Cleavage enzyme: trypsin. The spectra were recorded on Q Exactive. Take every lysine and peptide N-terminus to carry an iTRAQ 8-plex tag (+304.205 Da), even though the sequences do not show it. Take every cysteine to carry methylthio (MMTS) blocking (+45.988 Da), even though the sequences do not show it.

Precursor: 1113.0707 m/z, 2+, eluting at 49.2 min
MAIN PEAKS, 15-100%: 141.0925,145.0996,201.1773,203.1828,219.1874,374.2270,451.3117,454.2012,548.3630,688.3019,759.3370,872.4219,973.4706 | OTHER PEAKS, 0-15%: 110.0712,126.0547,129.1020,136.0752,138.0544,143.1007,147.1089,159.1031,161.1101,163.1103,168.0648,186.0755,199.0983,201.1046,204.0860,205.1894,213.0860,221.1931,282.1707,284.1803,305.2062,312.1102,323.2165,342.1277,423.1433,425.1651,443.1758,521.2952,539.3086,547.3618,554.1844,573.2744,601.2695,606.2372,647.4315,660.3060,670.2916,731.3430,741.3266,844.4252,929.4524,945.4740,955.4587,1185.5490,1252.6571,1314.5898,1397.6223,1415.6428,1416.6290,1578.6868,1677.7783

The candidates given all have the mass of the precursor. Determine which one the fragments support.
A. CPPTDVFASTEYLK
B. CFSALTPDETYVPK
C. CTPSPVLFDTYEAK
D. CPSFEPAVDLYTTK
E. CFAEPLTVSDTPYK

Answer: B
Per candidate, the matched b and y ions number 2 for A, 15 for B, 2 for C, 2 for D and 3 for E.

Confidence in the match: confident
Fragment assignments: 136.0752 is immonium Y | 213.0860 is internal PD | 305.2062 is intact tag | 342.1277 is internal PDE | 451.3117 is y1 | 454.2012 is b1 | 548.3630 is y2 | 573.2744 is a2 | 601.2695 is b2 | 606.2372 is internal PDETY | 647.4315 is y3 | 660.3060 is a3 | 670.2916 is b3-H2O | 688.3019 is b3 | 731.3430 is a4 | 741.3266 is b4-H2O | 759.3370 is b4 | 844.4252 is a5 | 872.4219 is b5 | 945.4740 is a6 | 955.4587 is b6-H2O | 973.4706 is b6 | 1185.5490 is b8 | 1252.6571 is y8 | 1314.5898 is b9 | 1397.6223 is b10-H2O | 1415.6428 is b10 | 1578.6868 is b11 | 1677.7783 is b12